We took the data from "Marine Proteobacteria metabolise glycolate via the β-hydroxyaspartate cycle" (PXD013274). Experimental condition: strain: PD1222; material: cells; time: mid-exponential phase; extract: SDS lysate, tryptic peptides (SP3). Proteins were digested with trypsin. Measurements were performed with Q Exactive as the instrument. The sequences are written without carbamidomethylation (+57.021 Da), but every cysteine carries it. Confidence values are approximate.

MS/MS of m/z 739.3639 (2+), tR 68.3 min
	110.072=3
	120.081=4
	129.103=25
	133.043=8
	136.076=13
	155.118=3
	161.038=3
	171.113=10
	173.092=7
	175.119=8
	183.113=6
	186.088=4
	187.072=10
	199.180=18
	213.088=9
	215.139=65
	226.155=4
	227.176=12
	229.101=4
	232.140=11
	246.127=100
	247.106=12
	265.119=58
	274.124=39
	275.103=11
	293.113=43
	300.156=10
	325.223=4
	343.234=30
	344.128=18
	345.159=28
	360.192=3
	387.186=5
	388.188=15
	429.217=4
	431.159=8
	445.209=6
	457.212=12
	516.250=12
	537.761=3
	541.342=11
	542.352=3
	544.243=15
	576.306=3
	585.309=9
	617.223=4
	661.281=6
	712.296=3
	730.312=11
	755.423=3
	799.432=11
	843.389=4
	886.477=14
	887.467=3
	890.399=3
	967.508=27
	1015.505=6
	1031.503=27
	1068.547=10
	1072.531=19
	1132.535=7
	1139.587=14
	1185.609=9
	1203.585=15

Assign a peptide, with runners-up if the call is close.
EYLGESPDMIKPV
How sure: 99%

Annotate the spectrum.
215.139 y2, 343.234 y3, 799.432 y7, 886.477 y8, 1015.505 y9, 1072.531 y10, 1185.609 y11, 293.113 b2, 325.223 y3-H2O, 275.103 b2-H2O, 388.188 b3-H2O, 445.209 b4-H2O, 661.281 b6-H2O, 265.119 a2, 300.156 LGE internal, 344.128 PDM internal, 387.186 LGES internal, 431.159 SPDM internal, 457.212 PDMI internal, 585.309 PDMIK internal, 136.076 imm Y

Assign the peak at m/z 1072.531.
Peak m/z 1072.531 -> y10: the last 10 residues (GESPDMIKPV), charge 1+.

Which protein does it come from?
Putative transcriptional regulator, XRE family (Pden_1093, A1B107), residues 268 to 280.

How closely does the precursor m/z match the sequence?
The error is -2.6 ppm relative to the theoretical m/z of 739.3658.